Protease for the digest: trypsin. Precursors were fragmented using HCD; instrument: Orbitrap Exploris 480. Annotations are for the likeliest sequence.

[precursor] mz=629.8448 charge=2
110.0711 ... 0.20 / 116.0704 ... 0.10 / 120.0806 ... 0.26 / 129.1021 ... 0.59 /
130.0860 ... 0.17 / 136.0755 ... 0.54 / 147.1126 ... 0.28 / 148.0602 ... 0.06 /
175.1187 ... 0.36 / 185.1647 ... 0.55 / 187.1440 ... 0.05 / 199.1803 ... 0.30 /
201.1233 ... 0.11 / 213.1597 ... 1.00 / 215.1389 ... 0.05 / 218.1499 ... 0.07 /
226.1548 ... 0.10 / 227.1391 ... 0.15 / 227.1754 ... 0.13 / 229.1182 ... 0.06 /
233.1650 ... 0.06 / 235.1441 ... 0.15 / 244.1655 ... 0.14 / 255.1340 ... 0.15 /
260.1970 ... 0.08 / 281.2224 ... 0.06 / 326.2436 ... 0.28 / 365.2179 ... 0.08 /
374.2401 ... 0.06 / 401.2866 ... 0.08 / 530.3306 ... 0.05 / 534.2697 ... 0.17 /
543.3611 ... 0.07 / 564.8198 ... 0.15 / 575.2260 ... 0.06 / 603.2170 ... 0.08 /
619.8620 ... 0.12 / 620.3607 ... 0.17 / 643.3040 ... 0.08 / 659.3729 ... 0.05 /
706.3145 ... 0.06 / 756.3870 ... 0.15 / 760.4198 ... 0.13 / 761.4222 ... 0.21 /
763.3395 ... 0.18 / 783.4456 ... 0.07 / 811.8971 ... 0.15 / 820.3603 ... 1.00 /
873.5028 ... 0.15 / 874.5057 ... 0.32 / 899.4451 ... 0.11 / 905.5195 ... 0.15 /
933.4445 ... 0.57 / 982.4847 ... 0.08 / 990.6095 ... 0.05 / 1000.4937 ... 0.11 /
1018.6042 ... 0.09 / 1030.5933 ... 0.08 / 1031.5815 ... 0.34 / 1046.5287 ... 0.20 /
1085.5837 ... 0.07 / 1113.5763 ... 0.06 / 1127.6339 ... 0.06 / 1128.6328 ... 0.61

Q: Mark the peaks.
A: y1-H2O = 129.1021 | y1-NH3 = 130.0860 | y1 = 147.1126 | a2 = 185.1647 | y2-NH3 = 201.1233 | b2 = 213.1597 | y2 = 218.1499 | b3 = 326.2436 | y4 = 374.2401 | y5 = 534.2697 | y7 = 706.3145 | y8 = 763.3395 | y9 = 820.3603 | y10 = 933.4445 | y11 = 1046.5287

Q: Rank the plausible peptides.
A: {"VLIIGGGDC[Carbamidomethyl]GVAK": 0.99}

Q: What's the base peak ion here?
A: m/z 213.1597 represents b2, namely the first 2 residues (VL), charge 1+.

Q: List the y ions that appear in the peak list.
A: y1, y2, y4, y5, y7, y8, y9, y10 and y11.